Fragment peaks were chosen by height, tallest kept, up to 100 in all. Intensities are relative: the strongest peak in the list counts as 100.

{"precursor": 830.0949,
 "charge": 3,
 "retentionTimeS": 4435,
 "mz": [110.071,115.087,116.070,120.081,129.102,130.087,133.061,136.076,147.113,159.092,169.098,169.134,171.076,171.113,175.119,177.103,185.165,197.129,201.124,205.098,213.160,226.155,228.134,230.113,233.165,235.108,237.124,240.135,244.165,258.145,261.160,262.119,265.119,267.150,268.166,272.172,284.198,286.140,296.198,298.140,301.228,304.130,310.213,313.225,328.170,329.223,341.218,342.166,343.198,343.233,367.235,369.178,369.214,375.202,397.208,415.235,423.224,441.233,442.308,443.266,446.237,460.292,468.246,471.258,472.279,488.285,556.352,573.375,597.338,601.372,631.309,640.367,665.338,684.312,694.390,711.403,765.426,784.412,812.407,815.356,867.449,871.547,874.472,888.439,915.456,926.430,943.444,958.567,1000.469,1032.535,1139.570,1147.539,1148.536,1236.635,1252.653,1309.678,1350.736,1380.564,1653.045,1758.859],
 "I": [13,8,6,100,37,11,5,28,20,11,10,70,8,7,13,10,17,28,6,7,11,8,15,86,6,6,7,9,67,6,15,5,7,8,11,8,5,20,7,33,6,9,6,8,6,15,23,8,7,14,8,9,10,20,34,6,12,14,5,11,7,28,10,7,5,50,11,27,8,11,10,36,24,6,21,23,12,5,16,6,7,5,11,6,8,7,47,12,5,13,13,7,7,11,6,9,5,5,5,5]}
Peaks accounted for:
y1	147.113
y2	244.165
y3	343.233
y4	472.279
y6	640.367
y7	711.403
y8	874.472
y10	1032.535
y12	1236.635
b4	471.258
b6	665.338
b7	812.407
b8	943.444
b10	1139.570
b11	1252.653
b12	1309.678
y1-H2O	129.102
y1-NH3	130.087
y2-H2O	226.155
b8-NH3	926.430
a7	784.412
a8	915.456
int. APA	240.135
int. GFG	262.119
int. PAE	298.140
int. PVL	310.213
int. MPV	328.170
int. PVLG	367.235
int. APAE	369.178
int. LGFG	375.202
int. PAEV	397.208
imm. H	110.071
imm. F	120.081
imm. Y	136.076
Candidate: KLNDGHFMPVLGFGTYAPAEVPK (0.99)
PTMs: none
Elemental formula: C116H174N28O31S
Intensity explained: 44%
Bonds covered: 15 of 22
Precursor neutral mass: 2487.263 Da

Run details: Origin (species): Homo sapiens. Tandem mass spectra were obtained by HCD.